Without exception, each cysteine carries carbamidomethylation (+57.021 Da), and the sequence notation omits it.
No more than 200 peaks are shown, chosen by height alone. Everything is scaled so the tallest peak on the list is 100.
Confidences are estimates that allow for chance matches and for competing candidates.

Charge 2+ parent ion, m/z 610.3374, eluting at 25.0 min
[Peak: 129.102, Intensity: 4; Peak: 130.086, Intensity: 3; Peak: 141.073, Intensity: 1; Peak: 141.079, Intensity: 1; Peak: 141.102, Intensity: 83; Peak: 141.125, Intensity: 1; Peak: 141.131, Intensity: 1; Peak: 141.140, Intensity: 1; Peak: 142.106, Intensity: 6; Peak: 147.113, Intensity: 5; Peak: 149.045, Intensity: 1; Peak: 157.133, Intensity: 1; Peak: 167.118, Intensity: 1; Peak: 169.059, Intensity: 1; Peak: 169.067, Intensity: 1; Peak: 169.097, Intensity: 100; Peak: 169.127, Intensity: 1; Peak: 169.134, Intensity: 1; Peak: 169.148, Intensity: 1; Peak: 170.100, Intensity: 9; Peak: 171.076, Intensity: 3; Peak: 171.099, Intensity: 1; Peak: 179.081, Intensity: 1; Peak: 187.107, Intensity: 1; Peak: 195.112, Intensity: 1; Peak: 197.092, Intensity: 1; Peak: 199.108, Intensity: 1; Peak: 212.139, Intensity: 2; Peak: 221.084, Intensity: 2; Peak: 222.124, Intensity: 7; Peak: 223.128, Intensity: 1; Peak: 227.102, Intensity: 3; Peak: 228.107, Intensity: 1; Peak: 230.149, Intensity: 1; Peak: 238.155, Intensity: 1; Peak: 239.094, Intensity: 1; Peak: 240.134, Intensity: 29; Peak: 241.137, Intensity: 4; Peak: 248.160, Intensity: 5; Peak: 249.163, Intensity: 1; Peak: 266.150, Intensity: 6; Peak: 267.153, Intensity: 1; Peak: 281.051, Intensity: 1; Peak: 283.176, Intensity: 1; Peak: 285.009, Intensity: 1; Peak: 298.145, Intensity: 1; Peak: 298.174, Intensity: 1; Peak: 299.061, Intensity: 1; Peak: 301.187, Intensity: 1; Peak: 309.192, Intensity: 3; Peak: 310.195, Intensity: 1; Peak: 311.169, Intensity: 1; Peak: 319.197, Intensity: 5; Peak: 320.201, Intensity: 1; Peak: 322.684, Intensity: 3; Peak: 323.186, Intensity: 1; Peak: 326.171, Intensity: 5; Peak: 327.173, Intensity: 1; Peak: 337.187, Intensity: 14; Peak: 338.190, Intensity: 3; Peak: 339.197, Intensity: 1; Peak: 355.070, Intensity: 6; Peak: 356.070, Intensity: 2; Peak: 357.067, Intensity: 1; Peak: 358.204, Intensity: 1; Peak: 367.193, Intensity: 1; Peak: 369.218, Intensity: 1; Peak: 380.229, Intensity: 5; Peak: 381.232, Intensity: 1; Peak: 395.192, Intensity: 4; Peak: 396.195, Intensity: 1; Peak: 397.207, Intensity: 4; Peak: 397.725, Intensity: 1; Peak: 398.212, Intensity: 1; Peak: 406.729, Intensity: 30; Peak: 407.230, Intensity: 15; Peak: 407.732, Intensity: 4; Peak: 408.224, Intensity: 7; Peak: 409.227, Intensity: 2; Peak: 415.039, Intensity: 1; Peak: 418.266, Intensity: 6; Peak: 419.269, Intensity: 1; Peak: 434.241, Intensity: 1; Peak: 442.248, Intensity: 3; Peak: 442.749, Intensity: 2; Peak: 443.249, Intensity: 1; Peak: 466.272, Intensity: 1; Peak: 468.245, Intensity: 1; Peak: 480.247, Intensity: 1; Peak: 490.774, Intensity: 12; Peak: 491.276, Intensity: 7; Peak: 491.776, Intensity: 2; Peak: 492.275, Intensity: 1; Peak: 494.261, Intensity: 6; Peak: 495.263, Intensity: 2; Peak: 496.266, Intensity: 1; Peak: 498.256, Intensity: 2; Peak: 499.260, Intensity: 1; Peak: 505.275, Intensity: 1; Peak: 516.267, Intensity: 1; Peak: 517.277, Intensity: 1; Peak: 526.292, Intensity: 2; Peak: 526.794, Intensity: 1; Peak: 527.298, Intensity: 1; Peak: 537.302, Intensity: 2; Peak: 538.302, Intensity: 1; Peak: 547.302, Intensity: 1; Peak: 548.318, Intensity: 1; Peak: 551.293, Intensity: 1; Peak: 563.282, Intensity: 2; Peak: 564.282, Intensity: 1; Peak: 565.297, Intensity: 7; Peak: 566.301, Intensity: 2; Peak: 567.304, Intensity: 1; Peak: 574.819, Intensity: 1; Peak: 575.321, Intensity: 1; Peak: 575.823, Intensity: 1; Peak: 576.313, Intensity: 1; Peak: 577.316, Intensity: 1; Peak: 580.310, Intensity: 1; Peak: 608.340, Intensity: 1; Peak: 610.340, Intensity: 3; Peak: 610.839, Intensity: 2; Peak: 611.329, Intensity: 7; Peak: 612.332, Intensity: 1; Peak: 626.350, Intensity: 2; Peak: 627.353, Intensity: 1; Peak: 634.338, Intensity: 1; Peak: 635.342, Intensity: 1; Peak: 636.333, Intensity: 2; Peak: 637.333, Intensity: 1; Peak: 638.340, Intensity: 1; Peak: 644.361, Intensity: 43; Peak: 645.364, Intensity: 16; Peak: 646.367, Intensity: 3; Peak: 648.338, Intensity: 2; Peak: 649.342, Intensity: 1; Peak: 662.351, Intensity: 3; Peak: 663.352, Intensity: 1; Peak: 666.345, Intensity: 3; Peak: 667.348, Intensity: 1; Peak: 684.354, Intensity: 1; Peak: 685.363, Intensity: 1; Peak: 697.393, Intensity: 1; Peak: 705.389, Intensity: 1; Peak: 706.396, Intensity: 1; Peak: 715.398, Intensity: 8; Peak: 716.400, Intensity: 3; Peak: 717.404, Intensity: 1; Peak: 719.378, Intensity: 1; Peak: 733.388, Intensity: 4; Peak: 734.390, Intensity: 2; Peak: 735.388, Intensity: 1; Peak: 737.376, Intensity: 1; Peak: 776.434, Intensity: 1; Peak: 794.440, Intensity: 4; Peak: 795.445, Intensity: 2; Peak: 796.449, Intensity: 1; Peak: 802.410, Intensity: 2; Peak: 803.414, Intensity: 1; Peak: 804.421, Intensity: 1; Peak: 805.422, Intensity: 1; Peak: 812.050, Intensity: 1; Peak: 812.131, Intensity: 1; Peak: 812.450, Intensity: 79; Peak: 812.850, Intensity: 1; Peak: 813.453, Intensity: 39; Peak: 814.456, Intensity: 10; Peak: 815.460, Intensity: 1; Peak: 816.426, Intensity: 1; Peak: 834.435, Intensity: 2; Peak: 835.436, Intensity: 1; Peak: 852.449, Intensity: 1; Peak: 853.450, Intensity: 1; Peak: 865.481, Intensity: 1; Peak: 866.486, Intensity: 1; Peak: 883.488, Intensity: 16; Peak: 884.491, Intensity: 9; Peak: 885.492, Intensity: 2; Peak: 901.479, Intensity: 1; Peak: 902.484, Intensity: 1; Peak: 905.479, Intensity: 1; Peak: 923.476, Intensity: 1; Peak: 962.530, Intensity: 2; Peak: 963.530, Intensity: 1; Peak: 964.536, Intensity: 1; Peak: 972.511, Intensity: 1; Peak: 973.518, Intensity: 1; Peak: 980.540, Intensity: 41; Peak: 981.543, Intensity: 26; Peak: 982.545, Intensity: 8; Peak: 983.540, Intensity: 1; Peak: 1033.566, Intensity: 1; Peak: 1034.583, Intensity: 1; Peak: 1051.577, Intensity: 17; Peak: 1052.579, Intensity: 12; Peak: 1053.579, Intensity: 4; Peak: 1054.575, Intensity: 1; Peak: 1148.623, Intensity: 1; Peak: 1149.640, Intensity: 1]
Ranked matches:
* APAPAPAPEVATK - secure
Formula: C55H90N14O17 | Calculated mass: 1218.6608 Da | Share of listed intensity explained: 89% | Bonds covered: 11 of 12 | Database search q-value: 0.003 | Specificity: one end was not made by the enzyme | Residues the ladder does not order: P8-E9
Assignments: 147.11 -> y1; 248.16 -> y2; 319.20 -> y3; 418.27 -> y4; 644.36 -> y6; 322.68 -> y6^2; 715.40 -> y7; 358.20 -> y7^2; 812.45 -> y8; 406.73 -> y8^2; 883.49 -> y9; 442.25 -> y9^2; 980.54 -> y10; 490.77 -> y10^2; 1051.58 -> y11; 526.29 -> y11^2; 1148.62 -> y12; 574.82 -> y12^2; 169.10 -> b2; 240.13 -> b3; 337.19 -> b4; 408.22 -> b5; 505.28 -> b6; 576.31 -> b7; 802.41 -> b9; 901.48 -> b10; 972.51 -> b11; 129.10 -> y1-H2O; 130.09 -> y1-NH3; 230.15 -> y2-H2O; 301.19 -> y3-H2O; 626.35 -> y6-H2O; 697.39 -> y7-H2O; 794.44 -> y8-H2O; 397.73 -> y8-H2O^2; 865.48 -> y9-H2O; 962.53 -> y10-H2O; 1033.57 -> y11-H2O; 222.12 -> b3-H2O; 141.10 -> a2; 212.14 -> a3; 309.19 -> a4; 380.23 -> a5; 548.32 -> a7; 610.34 -> precursor^2; 199.11 -> int. PE-CO; 227.10 -> int. PE; 266.15 -> int. PAP; 326.17 -> int. PEV; 395.19 -> int. PAPE; 397.21 -> int. APEV; 434.24 -> int. PAPAP; 494.26 -> int. PAPEV; 498.26 -> int. PEVAT; 563.28 -> int. PAPAPE; 565.30 -> int. PAPEVA; 223.13 -> b3-H2O M+1; 228.11 -> int. PE M+1; 241.14 -> b3 M+1; 249.16 -> y2 M+1; 267.15 -> int. PAP M+1; 310.20 -> a4 M+1; 320.20 -> y3 M+1; 323.19 -> y6^2 M+1; 327.17 -> int. PEV M+1; 338.19 -> b4 M+1; 339.20 -> b4 M+2; 381.23 -> a5 M+1; 396.20 -> int. PAPE M+1; 398.21 -> int. APEV M+1; 407.23 -> y8^2 M+1; 407.73 -> y8^2 M+2; 409.23 -> b5 M+1; 419.27 -> y4 M+1; 442.75 -> y9^2 M+1; 443.25 -> y9^2 M+2; 491.28 -> y10^2 M+1; 491.78 -> y10^2 M+2; 492.28 -> y10^2 M+3; 495.26 -> int. PAPEV M+1; 496.27 -> int. PAPEV M+2; 499.26 -> int. PEVAT M+1; 526.79 -> y11^2 M+1; 527.30 -> y11^2 M+2; 564.28 -> int. PAPAPE M+1; 566.30 -> int. PAPEVA M+1; 567.30 -> int. PAPEVA M+2; 575.32 -> y12^2 M+1; 575.82 -> y12^2 M+2; 577.32 -> b7 M+1; 610.84 -> precursor^2 M+1; 627.35 -> y6-H2O M+1; 645.36 -> y6 M+1; 646.37 -> y6 M+2; 716.40 -> y7 M+1; 717.40 -> y7 M+2; 795.45 -> y8-H2O M+1; 796.45 -> y8-H2O M+2; 803.41 -> b9 M+1; 813.45 -> y8 M+1; 814.46 -> y8 M+2; 815.46 -> y8 M+3; 866.49 -> y9-H2O M+1; 884.49 -> y9 M+1; 885.49 -> y9 M+2; 902.48 -> b10 M+1; 963.53 -> y10-H2O M+1; 964.54 -> y10-H2O M+2; 973.52 -> b11 M+1; 981.54 -> y10 M+1; 982.55 -> y10 M+2; 983.54 -> y10 M+3; 1052.58 -> y11 M+1; 1053.58 -> y11 M+2; 1054.58 -> y11 M+3

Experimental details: Digestion enzyme: trypsin. Fragmentation: HCD; instrument: Orbitrap Exploris 240.